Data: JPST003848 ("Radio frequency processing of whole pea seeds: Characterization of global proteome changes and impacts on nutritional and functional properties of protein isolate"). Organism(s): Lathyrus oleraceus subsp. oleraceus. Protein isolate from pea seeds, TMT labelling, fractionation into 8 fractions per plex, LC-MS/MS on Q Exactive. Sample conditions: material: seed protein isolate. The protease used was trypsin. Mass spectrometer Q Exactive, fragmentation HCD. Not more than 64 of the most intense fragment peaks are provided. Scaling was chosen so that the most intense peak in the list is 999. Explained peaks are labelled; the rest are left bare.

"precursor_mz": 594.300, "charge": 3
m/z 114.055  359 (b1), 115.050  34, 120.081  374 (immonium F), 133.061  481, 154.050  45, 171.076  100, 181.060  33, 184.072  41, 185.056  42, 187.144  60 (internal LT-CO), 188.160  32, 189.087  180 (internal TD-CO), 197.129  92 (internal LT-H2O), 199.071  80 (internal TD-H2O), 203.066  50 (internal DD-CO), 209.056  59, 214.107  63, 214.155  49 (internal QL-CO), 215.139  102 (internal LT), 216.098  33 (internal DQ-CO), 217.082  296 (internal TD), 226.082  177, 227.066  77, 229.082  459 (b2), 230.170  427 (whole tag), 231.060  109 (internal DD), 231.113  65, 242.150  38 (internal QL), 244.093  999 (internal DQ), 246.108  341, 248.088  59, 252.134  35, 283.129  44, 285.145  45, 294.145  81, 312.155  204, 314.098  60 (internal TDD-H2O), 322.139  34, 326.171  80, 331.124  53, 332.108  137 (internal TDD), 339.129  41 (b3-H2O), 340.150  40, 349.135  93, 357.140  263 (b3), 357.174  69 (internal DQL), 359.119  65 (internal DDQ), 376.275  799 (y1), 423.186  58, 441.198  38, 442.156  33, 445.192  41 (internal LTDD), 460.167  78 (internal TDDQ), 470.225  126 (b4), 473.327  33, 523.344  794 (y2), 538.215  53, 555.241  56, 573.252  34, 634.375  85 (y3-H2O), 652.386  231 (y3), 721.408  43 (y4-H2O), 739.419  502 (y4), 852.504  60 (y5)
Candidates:
- (+42.01)-ADQLTDDQISEFK(+229.16) (very high)
Modified residues: acetylation on the N-terminus and a TMT 6/10/11-plex tag on K13 | Explained intensity: 73% | Bonds covered: 9 of 12 | Neutral mass: 1779.878 Da | Stretches of unproven order: T5-Q8